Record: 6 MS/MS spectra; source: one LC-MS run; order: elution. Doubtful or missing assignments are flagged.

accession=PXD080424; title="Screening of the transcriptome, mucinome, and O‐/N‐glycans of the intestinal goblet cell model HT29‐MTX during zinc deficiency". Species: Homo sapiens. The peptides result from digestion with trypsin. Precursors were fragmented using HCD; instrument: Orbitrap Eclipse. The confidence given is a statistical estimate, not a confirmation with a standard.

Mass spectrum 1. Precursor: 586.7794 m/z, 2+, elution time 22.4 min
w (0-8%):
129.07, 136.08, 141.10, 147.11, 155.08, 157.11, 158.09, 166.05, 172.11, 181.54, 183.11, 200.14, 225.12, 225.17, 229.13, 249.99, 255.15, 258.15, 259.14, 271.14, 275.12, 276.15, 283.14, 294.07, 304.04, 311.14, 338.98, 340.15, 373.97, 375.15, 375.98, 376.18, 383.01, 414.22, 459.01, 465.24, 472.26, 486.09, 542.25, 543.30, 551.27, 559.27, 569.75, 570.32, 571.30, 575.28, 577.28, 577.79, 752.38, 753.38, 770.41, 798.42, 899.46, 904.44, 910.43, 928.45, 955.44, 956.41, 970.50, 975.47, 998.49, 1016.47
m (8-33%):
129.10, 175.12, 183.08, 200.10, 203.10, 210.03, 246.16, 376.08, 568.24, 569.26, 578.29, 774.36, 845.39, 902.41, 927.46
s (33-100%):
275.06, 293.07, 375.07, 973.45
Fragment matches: 973.45 = y10, 200.10 = b2, 902.41 = y9, 183.08 = b2-NH3, 203.10 = y2, 774.36 = y7, 845.39 = y8, 542.25 = y11-H2O(2+), 271.14 = b3, 311.14 = b4-NH3, 172.11 = a2, 955.44 = y10-H2O, 752.38 = b8-H2O, 559.27 = y5
Peptide matches:
1. AQAGANTRPCPS (99%)
Calculated mass: 1171.5404 Da
Neutral mass: 1171.544 Da
Residues the ladder does not order: A1-Q2, N6-T7, R8-C10, P11-S12

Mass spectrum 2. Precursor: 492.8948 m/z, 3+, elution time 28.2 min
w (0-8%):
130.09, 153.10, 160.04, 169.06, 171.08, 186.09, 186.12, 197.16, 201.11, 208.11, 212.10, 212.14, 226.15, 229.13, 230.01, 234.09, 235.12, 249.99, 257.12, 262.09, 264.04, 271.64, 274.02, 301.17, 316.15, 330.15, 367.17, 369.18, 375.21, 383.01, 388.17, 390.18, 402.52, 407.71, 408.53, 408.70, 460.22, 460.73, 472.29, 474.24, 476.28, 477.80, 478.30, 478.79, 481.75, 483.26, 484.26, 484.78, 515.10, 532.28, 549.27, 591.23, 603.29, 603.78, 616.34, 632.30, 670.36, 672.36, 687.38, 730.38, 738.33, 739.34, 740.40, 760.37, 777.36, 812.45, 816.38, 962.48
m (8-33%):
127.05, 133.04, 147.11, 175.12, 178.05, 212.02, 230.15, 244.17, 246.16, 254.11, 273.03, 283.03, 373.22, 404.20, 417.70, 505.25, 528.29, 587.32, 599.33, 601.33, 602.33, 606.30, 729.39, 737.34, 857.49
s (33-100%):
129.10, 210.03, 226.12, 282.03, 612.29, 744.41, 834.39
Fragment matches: 226.12 = a3, 129.10 = y1-H2O, 834.39 = y7, 612.29 = y10(2+), 606.30 = y5, 244.17 = y2, 133.04 = immonium C(cam), 417.70 = y7(2+), 127.05 = a2, 505.25 = y4, 737.34 = y6, 404.20 = y3, 147.11 = y1, 254.11 = b3, 481.75 = y8(2+), 603.78 = y10-NH3(2+), 408.53 = y10(3+), 369.18 = y6(2+), 603.29 = y10-H2O(2+), 816.38 = y7-H2O, 130.09 = y1-NH3, 226.15 = y2-H2O, 962.48 = y8, 532.28 = y9(2+), 390.18 = int. C[Carbamidomethyl]TK, 408.70 = y7-H2O(2+), 330.15 = int. PMT
Peptide matches:
1. D[Dehydrated]GVC[Carbamidomethyl]TKPMTTC[Carbamidomethyl]PK (85%)
Calculated mass: 1475.6571 Da
Neutral mass: 1475.663 Da
Residues the ladder does not order: D1-V3

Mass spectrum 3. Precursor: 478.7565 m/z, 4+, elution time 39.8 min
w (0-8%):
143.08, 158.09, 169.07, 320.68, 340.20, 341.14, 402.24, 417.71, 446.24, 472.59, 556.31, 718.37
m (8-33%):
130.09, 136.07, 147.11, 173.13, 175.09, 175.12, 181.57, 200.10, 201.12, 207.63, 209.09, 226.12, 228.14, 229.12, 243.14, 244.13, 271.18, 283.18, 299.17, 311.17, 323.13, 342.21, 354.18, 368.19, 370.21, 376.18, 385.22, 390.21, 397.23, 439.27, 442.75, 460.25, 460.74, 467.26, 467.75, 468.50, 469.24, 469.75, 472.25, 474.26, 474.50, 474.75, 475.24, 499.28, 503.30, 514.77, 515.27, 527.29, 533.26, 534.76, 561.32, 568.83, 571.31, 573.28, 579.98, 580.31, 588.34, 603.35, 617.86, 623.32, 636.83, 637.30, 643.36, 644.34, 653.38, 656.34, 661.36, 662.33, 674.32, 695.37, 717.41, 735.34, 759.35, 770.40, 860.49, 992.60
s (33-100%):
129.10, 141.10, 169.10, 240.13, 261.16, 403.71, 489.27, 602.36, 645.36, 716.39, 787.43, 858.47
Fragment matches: 571.31 = y10(2+), 175.12 = y1, 568.83 = b9-NH3(2+), 759.35 = y7, 385.22 = b9(3+), 636.83 = y11(2+), 533.26 = y5, 474.75 = parent-NH3(4+) M+1, 474.26 = parent-H2O(4+), 397.23 = b3-NH3, 207.63 = b3(2+), 623.32 = b5-NH3, 474.50 = parent-NH3(4+), 499.28 = b8(2+), 442.75 = b7(2+), 323.13 = y6-NH3(2+), 514.77 = y9(2+), 158.09 = y1-NH3, 320.68 = b5(2+)
Peptide matches:
1. TRRPEMLLRPESCPAR (90%)
Calculated mass: 1910.9931 Da
Neutral mass: 1910.997 Da
Residues the ladder does not order: T1-R3, P4-E5, P10-E11, S12-A15

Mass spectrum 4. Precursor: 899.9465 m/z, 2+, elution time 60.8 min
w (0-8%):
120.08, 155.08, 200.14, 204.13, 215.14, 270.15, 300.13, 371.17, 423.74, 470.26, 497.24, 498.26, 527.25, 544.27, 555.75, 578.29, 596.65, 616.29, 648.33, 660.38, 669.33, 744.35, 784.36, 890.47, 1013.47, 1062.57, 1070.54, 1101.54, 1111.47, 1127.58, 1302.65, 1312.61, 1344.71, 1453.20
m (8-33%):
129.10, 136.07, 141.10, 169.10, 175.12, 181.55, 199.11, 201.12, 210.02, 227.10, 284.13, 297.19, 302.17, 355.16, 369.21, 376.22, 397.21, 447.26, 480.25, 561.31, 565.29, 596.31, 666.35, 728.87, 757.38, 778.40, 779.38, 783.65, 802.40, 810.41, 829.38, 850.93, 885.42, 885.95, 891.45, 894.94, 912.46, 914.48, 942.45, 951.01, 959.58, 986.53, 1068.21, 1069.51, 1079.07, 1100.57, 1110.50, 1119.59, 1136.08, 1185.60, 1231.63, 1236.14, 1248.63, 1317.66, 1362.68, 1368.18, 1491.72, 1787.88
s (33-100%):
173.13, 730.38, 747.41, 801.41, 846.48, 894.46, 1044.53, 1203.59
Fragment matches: 730.38 = y7, 801.41 = y8, 1203.59 = y11, 1100.57 = y10, 129.10 = a2, 914.48 = y9, 728.87 = y14(2+), 757.38 = y15(2+), 376.22 = y4, 1069.51 = b11, 596.31 = b7, 204.13 = y2, 497.24 = b6, 1302.65 = y12, 616.29 = y6-NH3, 578.29 = b7-H2O
Peptide matches:
1. VGEGPGVCWLAPEQTAGK (99%)
Calculated mass: 1797.8720 Da
Neutral mass: 1797.878 Da
Residues the ladder does not order: V1-E3, P5-G6, P12-Q14, T15-A16, G17-K18

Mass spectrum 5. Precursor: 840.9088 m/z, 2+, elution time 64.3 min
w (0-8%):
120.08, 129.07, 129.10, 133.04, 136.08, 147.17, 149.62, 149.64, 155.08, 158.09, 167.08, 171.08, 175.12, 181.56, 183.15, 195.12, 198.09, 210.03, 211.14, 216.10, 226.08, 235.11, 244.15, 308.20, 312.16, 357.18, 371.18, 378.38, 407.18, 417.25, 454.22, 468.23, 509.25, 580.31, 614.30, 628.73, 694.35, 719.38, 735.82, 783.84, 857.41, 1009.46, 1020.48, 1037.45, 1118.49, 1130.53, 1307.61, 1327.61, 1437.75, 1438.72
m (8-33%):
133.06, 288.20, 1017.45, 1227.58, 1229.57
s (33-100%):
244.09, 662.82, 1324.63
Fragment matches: 662.82 = y10(2+), 244.09 = b2, 1324.63 = y10, 1227.58 = y9, 1017.45 = y7, 288.20 = y2, 614.30 = y9(2+), 183.15 = int. LP-CO, 857.41 = y6, 1130.53 = y8, 216.10 = a2, 175.12 = y1, 136.08 = immonium Y, 211.14 = int. LP, 357.18 = b3, 694.35 = y5, 226.08 = b2-H2O, 371.18 = int. PIC[Carbamidomethyl], 719.38 = y11(2+), 1307.61 = y10-NH3, 308.20 = int. LPP, 1437.75 = y11, 580.31 = y4, 454.22 = b4, 417.25 = y3, 133.04 = immonium C(cam), 158.09 = y1-NH3
Peptide matches:
1. N[Deamidated]QLPPIC[Carbamidomethyl]YNYEIR (75%)
2. NQ[Deamidated]LPPIC[Carbamidomethyl]YNYEIR (20%)
Localization is not certain.
Neutral mass: 1679.803 Da

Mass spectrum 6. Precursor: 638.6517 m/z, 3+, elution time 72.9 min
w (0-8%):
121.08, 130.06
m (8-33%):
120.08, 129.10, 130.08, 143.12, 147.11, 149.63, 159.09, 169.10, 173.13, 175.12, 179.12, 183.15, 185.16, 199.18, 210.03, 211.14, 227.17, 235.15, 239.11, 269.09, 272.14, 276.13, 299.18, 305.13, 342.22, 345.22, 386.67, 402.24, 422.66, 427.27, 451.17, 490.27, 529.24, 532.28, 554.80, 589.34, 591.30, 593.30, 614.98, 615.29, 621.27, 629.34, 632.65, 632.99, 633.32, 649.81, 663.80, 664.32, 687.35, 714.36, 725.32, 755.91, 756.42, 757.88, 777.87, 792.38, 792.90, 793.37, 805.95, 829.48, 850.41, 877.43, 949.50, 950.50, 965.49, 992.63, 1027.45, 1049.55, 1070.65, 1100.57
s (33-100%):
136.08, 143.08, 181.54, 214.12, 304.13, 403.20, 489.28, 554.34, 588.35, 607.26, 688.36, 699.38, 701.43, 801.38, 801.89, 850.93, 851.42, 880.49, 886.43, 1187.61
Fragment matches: 801.38 = y16(2+), 489.28 = y5, 851.42 = y17(2+) M+1, 588.35 = y6, 701.43 = y7, 214.12 = b3, 143.08 = b2, 850.93 = y17(2+), 886.43 = y18(2+), 175.12 = y1, 792.38 = y16-H2O(2+), 829.48 = y8, 120.08 = immonium F, 757.88 = y15(2+), 614.98 = y19(3+), 1070.65 = y11, 632.65 = parent-H2O(3+), 877.43 = y18-H2O(2+), 402.24 = y4, 714.36 = y14(2+), 272.14 = y3-NH3
Peptide matches:
1. AAAVSSGFDGAIQLVSLGGR with a calcium ion in place of two protons (+37.947 Da) (unlocalised) (90%)
Neutral mass: 1912.933 Da